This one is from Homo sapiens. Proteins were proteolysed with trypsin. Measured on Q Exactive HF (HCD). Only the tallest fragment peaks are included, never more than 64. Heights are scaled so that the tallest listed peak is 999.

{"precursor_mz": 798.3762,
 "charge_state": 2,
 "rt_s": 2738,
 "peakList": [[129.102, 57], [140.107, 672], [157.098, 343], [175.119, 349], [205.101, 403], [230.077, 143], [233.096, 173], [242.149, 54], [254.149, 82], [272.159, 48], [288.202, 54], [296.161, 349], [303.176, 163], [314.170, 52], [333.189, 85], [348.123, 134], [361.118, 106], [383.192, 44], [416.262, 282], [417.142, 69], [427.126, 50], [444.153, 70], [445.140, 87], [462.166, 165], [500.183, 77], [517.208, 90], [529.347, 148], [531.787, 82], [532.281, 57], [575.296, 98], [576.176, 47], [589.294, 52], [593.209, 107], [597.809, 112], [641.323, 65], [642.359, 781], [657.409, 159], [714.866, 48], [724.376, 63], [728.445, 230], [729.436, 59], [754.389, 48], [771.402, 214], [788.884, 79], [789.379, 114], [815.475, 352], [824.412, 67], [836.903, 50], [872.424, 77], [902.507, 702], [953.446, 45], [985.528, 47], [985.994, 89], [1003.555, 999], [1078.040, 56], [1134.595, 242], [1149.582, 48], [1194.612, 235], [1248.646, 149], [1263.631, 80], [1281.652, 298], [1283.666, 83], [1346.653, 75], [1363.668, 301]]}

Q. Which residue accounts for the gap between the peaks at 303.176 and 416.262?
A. Observed 113.086, residue mass 113.084, matched to leucine or isoleucine (L/I).

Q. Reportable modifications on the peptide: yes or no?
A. The answer is no.

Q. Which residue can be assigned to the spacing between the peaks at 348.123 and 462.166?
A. They sit 114.043 apart, and that matches asparagine (N) (residue mass 114.043).

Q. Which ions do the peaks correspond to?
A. y9 at 1003.555; y8 at 902.507; a2 at 205.101; y7 at 815.475; y1 at 175.119; y12 at 1363.668; y3 at 416.262; y10 at 1134.595; y6 at 728.445; b2 at 233.096; b4 at 462.166; y2 at 303.176; y5 at 657.409; y11 at 1248.646; y4 at 529.347; internal DN at 230.077; b3 at 348.123; parent-H2O 2+ at 789.379; b5 at 593.209; internal MDN at 361.118; b4-NH3 at 445.140; b4-H2O at 444.153; internal QI at 242.149; b5-NH3 at 576.176

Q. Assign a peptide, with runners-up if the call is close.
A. TMDNMTSSAQIIQR
Assignment confidence: high

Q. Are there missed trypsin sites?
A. Missed cleavages: none.